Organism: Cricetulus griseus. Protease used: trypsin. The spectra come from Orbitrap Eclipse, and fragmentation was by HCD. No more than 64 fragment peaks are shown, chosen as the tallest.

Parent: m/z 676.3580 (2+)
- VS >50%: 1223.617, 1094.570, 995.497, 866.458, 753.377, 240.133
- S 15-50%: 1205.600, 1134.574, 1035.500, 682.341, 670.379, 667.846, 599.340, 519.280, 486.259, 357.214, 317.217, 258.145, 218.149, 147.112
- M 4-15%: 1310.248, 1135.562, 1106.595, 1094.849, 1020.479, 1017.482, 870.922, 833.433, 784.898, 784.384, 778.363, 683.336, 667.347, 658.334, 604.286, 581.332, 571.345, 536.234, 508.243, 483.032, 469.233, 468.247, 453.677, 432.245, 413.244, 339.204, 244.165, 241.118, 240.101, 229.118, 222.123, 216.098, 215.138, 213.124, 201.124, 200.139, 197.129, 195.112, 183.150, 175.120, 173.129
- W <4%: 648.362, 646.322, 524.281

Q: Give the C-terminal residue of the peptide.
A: Lysine [K].

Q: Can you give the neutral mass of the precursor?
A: 1350.701 Da [(m/z − 1.00728) × 2].

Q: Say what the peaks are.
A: 147.112 y1 | 200.139 y2-H2O | 201.124 y2-NH3 | 218.149 y2 | 229.118 internal EV | 240.133 b2-H2O | 241.118 b2-NH3 | 258.145 b2 | 317.217 y3 | 339.204 b3-H2O | 357.214 b3 | 432.245 y4 | 468.247 b4-H2O | 469.233 b4-NH3 | 486.259 b4 | 519.280 y5 | 571.345 a5 | 581.332 b5-H2O | 599.340 b5 | 667.347 precursor-H2O^2 | 667.846 precursor-NH3^2 | 670.379 b6 | 682.341 y6 | 753.377 y7 | 833.433 b7 | 866.458 y8 | 995.497 y9 | 1017.482 b9-H2O | 1035.500 b9 | 1094.570 y10 | 1134.574 b10 | 1205.600 b11 | 1223.617 y11

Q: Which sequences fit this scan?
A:
- KEVEIAYSDVAK 99%